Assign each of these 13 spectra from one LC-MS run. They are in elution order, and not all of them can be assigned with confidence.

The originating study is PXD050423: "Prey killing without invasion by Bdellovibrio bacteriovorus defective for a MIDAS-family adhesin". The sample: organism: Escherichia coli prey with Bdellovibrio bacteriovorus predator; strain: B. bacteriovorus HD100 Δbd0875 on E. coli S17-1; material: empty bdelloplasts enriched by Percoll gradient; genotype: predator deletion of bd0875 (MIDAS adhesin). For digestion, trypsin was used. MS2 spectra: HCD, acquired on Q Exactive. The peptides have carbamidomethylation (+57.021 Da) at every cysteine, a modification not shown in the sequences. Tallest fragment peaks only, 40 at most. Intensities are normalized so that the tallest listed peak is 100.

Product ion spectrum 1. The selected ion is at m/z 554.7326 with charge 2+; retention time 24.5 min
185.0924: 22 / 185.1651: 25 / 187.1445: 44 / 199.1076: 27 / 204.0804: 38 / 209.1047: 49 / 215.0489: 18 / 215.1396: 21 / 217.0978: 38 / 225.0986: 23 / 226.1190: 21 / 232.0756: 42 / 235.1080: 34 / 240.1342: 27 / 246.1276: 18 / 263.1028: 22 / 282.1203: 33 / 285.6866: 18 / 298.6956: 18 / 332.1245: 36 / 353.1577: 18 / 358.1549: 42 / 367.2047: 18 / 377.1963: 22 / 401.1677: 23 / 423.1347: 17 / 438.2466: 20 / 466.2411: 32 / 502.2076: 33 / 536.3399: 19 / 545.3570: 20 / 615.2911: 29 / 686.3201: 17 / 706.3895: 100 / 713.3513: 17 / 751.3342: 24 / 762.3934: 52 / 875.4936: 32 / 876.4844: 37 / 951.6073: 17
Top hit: FDCALGSHAM (almost certain)
Bond coverage: 5 of 9 | Precursor neutral mass: 1107.451 Da | Peptide ends: one end was not made by the enzyme
Ion assignments:
y3: 358.1549
y5: 502.2076
y6: 615.2911
b2: 263.1028
b3: 423.1347
a2: 235.1080

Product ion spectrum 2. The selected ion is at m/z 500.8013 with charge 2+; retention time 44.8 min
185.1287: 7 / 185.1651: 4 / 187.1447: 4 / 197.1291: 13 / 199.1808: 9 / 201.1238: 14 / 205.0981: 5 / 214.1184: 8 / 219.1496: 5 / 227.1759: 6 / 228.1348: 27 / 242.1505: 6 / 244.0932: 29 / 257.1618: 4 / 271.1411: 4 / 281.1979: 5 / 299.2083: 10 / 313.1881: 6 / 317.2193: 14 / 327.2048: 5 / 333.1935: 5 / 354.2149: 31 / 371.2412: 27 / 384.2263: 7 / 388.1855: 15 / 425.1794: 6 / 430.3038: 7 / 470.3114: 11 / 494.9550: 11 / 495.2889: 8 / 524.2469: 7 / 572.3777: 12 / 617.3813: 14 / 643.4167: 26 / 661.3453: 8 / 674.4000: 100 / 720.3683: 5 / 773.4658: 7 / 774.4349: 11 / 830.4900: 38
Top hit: GLGVGFVPVR (almost certain)
Bond coverage: 6 of 9 | Precursor neutral mass: 999.588 Da | Peptide ends: one end was not made by the enzyme
Ion assignments:
y3: 371.2412
y4: 470.3114
y5: 617.3813
y6: 674.4000
y7: 773.4658
y8: 830.4900
b3: 228.1348
b4: 327.2048
b5: 384.2263
y2-NH3: 257.1618
y3-NH3: 354.2149
a4: 299.2083
VP internal: 197.1291
GF internal: 205.0981
GVG internal: 214.1184

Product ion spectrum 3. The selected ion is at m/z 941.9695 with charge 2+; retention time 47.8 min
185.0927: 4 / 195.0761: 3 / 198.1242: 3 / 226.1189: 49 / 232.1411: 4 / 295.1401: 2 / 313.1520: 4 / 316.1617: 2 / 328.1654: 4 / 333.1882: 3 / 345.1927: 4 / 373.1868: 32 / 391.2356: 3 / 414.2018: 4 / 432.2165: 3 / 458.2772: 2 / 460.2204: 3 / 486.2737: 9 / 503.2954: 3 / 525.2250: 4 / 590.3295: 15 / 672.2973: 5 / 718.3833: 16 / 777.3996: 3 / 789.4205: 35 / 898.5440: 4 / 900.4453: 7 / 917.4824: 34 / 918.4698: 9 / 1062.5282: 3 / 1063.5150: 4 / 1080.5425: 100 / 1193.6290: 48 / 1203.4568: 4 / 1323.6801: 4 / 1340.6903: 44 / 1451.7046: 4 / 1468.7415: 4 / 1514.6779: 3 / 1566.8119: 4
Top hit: ETSPQFIYQAQSGLTGR (almost certain)
Bond coverage: 11 of 16 | Precursor neutral mass: 1881.924 Da | Peptide ends: one end was not made by the enzyme
Ion assignments:
y2: 232.1411
y3: 333.1882
y5: 503.2954
y6: 590.3295
y7: 718.3833
y8: 789.4205
y9: 917.4824
y10: 1080.5425
y11: 1193.6290
y12: 1340.6903
y13: 1468.7415
y3-NH3: 316.1617
y5-NH3: 486.2737
y9-NH3: 900.4453
y10-H2O: 1062.5282
y10-NH3: 1063.5150
y12-NH3: 1323.6801
b5-H2O: 525.2250
b6-H2O: 672.2973
SP internal: 185.0927
PQ-CO internal: 198.1242
PQ internal: 226.1189
SPQ-H2O internal: 295.1401
SPQ internal: 313.1520
PQF internal: 373.1868
TSPQ internal: 414.2018
SPQF internal: 460.2204

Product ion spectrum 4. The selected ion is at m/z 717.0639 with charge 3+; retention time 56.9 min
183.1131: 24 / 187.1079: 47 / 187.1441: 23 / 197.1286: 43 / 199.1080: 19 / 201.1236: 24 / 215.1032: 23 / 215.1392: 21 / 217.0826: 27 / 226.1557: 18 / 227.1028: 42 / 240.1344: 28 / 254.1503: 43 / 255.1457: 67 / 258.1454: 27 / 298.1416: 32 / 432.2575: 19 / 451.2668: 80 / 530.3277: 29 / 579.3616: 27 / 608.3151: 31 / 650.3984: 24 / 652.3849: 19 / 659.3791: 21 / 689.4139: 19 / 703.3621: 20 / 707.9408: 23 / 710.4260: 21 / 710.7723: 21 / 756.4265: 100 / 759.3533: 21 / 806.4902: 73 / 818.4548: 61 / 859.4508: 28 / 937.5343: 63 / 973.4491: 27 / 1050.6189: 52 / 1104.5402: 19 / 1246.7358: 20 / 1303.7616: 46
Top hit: VSSSEGVTVGPVLMGVAKPVHV (highly likely)
Bond coverage: 10 of 21 | Precursor neutral mass: 2148.170 Da | Peptide ends: one end was not made by the enzyme
Ion assignments:
y2: 255.1457
y4: 451.2668
y5: 579.3616
y6: 650.3984
y8: 806.4902
y9: 937.5343
y10: 1050.6189
y12: 1246.7358
y13: 1303.7616
y13(2+): 652.3849
b2: 187.1079
GVT-H2O internal: 240.1344
VGP internal: 254.1503
GVT internal: 258.1454

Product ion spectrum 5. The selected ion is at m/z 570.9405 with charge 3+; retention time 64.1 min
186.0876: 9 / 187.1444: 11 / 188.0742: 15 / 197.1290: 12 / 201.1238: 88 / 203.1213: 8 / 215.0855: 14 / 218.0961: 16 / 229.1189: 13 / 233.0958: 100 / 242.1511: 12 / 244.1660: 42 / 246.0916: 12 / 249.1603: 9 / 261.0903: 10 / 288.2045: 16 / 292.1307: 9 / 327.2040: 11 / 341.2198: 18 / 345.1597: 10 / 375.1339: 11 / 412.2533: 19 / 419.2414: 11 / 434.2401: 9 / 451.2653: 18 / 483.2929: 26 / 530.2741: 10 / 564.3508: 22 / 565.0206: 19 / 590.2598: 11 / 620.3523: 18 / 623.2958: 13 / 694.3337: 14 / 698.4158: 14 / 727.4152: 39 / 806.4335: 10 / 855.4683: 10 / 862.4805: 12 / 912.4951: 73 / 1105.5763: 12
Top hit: unknown
Precursor neutral mass: 1709.800 Da

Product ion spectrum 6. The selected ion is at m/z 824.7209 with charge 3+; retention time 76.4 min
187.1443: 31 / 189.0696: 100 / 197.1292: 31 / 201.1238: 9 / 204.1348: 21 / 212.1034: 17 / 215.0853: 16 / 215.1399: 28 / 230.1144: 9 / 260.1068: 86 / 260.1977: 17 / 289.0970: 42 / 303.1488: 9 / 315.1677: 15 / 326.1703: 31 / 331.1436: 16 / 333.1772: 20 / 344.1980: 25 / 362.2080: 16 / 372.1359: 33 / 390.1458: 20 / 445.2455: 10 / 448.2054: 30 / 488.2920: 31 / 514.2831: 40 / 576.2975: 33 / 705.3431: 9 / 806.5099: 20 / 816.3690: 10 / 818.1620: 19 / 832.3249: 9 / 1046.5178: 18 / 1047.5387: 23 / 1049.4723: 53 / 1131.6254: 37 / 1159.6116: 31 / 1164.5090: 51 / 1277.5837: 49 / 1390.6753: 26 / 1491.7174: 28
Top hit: GMAACQTLFTILDSEQEKDEGK picked at isotope +1 (almost certain)
Bond coverage: 13 of 21 | Precursor neutral mass: 2471.141 Da (M+1 peak)
Ion assignments:
y2: 204.1348
y3: 333.1772
y4: 448.2054
y5: 576.2975
y6: 705.3431
y9: 1049.4723
y10: 1164.5090
y11: 1277.5837
y12: 1390.6753
y13: 1491.7174
b2: 189.0696
b3: 260.1068
b4: 331.1436
y3-H2O: 315.1677
y7-NH3: 816.3690
a4: 303.1488
TL-CO internal: 187.1443
TL-H2O internal: 197.1292
QT-H2O internal: 212.1034
TL internal: 215.1399
QT internal: 230.1144
CQ internal: 289.0970
TLF-H2O internal: 344.1980
TLF internal: 362.2080
CQT-H2O internal: 372.1359
CQT internal: 390.1458

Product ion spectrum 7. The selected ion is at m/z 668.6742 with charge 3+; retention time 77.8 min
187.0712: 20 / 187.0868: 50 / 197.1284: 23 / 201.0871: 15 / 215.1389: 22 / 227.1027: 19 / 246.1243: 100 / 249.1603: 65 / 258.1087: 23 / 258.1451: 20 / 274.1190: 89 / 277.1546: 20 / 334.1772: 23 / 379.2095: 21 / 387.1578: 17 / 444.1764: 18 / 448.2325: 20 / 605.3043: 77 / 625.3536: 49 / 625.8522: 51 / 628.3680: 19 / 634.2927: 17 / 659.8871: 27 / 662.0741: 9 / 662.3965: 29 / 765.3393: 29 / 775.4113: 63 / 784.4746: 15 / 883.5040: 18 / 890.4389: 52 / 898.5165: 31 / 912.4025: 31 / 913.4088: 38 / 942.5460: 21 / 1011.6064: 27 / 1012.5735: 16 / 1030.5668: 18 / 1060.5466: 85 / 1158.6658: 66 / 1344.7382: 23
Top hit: SWADAEWFLNRPALAEK (highly likely)
Bond coverage: 7 of 16 | Precursor neutral mass: 2003.001 Da | Peptide ends: one end was not made by the enzyme
Ion assignments:
y6: 628.3680
y7: 784.4746
y8: 898.5165
y9: 1011.6064
y10: 1158.6658
y11: 1344.7382
b2: 274.1190
y2-H2O: 258.1451
a2: 246.1243
ADA internal: 258.1087

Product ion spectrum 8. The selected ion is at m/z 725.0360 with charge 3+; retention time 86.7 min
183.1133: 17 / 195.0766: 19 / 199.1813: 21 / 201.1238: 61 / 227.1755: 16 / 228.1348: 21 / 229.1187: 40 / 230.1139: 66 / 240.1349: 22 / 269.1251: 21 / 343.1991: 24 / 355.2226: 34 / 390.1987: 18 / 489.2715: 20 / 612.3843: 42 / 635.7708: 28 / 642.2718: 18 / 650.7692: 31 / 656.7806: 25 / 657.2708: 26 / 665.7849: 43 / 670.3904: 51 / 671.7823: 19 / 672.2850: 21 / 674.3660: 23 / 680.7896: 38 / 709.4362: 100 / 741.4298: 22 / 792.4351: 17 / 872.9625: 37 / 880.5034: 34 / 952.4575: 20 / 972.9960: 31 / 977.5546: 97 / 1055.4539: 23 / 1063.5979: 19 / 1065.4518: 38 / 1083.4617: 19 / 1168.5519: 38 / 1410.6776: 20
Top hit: LDAEGETMLTIPGNPPNLLR with a sodium ion in place of a proton (+21.982 Da); the site is not settled (about even)
Precursor neutral mass: 2172.086 Da
Ion assignments:
y5: 612.3843
y6: 709.4362
y6(2+): 355.2226
y8: 880.5034
y9: 977.5546
y16(2+): 872.9625
y18(2+): 972.9960
b2: 229.1187
b10: 1083.4617
b10-H2O: 1065.4518
a2: 201.1238
LL-CO internal: 199.1813
LL internal: 227.1755
NL internal: 228.1348
PGN internal: 269.1251

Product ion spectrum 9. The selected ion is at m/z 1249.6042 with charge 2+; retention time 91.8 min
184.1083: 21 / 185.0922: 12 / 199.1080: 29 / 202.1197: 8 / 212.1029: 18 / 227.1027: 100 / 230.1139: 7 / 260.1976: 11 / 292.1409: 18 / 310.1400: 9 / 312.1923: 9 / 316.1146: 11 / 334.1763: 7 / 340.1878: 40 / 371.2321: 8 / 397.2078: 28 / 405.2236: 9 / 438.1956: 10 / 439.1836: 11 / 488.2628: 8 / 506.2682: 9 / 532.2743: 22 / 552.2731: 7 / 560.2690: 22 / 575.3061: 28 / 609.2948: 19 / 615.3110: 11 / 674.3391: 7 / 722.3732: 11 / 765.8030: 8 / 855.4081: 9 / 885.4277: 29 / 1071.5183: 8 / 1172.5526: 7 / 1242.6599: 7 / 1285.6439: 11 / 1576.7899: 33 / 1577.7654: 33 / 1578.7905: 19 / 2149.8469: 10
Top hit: QTPEIGYMPGHLTWYFGEELK picked at isotope +2 (highly likely)
Bond coverage: 9 of 20 | Precursor neutral mass: 2497.194 Da (M+2 peak)
Ion assignments:
y2: 260.1976
y5: 575.3061
y6: 722.3732
y7: 885.4277
y8: 1071.5183
y9: 1172.5526
y10: 1285.6439
y13: 1576.7899
b2: 230.1139
y3-H2O: 371.2321
b2-H2O: 212.1029
b3-NH3: 310.1400
b4-H2O: 438.1956
b4-NH3: 439.1836
b5-NH3: 552.2731
b6-NH3: 609.2948
a2: 202.1197
PGH internal: 292.1409
GEE internal: 316.1146
IGY internal: 334.1763
PEI internal: 340.1878
PEIG internal: 397.2078
PGHL internal: 405.2236
PEIGY internal: 560.2690

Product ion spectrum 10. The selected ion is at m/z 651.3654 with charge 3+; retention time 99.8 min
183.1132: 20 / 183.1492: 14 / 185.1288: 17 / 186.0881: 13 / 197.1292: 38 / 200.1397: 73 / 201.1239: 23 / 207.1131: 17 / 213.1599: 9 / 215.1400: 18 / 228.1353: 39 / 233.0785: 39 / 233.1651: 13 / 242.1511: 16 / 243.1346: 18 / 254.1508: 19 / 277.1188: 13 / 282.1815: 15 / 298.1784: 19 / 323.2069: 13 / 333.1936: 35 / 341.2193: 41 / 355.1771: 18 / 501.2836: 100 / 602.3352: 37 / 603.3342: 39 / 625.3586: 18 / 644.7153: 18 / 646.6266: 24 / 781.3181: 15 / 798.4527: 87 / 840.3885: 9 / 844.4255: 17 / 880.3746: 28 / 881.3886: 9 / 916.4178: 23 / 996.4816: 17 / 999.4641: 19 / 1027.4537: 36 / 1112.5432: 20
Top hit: NLLAGGFNGPVLPVTPAWK picked at isotope +1 (highly likely)
Bond coverage: 6 of 18 | Precursor neutral mass: 1951.074 Da (M+1 peak)
Ion assignments:
y2: 333.1936
y4: 501.2836
y5: 602.3352
y7: 798.4527
b2: 228.1353
b3: 341.2193
b3-H2O: 323.2069
a2: 200.1397
VT-H2O internal: 183.1132
LA internal: 185.1288
AGG internal: 186.0881
PV internal: 197.1292
VT internal: 201.1239
VL internal: 213.1599
LAG internal: 242.1511
GPV internal: 254.1508
PVT internal: 298.1784
PAW internal: 355.1771
y5+i: 603.3342

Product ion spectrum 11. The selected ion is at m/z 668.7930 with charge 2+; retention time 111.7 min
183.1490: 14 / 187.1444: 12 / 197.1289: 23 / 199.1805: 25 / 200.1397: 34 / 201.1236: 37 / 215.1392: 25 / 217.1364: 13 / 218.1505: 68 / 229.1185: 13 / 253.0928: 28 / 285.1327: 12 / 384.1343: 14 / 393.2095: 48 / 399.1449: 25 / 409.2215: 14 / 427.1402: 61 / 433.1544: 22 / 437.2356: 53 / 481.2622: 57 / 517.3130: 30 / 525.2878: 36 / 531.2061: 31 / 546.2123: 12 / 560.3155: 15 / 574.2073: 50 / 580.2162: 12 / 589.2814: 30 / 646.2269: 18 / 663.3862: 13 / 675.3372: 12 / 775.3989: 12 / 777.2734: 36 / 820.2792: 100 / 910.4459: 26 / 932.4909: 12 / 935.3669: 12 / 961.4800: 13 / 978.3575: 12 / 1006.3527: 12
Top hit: (carb)-MDHFMDWLAK (more likely than not)
Precursor neutral mass: 1335.571 Da
Ion assignments:
y2: 218.1505
y4: 517.3130
y7: 910.4459
b3: 427.1402
b4: 574.2073
b6: 820.2792
b7: 1006.3527
y2-H2O: 200.1397
y2-NH3: 201.1236
a3: 399.1449
a4: 546.2123
a7: 978.3575
MDW internal: 433.1544

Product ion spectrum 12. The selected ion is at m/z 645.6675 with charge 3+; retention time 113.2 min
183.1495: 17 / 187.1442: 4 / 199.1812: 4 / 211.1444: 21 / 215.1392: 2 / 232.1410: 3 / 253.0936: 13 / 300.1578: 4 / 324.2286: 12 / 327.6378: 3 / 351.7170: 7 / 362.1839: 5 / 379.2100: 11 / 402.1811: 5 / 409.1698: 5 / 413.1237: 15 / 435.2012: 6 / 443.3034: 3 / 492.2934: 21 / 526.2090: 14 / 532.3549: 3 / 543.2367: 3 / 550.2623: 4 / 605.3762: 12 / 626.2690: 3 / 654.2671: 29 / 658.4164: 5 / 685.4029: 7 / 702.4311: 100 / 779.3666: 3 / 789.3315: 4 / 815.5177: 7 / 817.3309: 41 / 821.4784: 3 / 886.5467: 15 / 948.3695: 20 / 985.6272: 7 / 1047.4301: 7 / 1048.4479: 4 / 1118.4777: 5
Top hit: DHCIQYMVAIPLLFGR picked at isotope +2 (almost certain)
Bond coverage: 13 of 15 | Precursor neutral mass: 1933.981 Da (M+2 peak)
Ion assignments:
y2: 232.1410
y3: 379.2100
y4: 492.2934
y5: 605.3762
y6: 702.4311
y6(2+): 351.7170
y7: 815.5177
y8: 886.5467
y9: 985.6272
b2: 253.0936
b3: 413.1237
b4: 526.2090
b5: 654.2671
b5(2+): 327.6378
b6: 817.3309
b6(2+): 409.1698
b7: 948.3695
b9: 1118.4777
y3-NH3: 362.1839
y6-NH3: 685.4029
a5: 626.2690
a6: 789.3315
IP-CO internal: 183.1495
IP internal: 211.1444
IPL internal: 324.2286
CIQ internal: 402.1811

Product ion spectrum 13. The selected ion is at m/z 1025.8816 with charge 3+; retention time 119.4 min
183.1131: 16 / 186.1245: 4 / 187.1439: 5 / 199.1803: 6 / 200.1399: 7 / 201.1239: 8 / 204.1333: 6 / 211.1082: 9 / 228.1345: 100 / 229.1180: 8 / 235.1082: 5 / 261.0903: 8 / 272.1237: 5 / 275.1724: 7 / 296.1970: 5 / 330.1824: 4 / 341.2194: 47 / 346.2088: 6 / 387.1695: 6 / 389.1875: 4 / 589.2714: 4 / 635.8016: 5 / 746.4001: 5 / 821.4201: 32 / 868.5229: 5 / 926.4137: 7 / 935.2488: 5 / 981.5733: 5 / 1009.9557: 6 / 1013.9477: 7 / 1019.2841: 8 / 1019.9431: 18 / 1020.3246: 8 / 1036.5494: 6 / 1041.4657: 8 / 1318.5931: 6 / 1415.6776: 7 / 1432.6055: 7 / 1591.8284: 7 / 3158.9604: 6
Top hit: LNLIPSMASIQTTLVNNEVSKPLFDMAK picked at isotope +1 (about even)
Precursor neutral mass: 3074.623 Da (M+1 peak)
Ion assignments:
y7: 821.4201
y9: 1036.5494
y14: 1591.8284
b2: 228.1345
b3: 341.2194
y2-NH3: 201.1239
b2-NH3: 211.1082
a2: 200.1399
EV internal: 229.1180
PSMA internal: 387.1695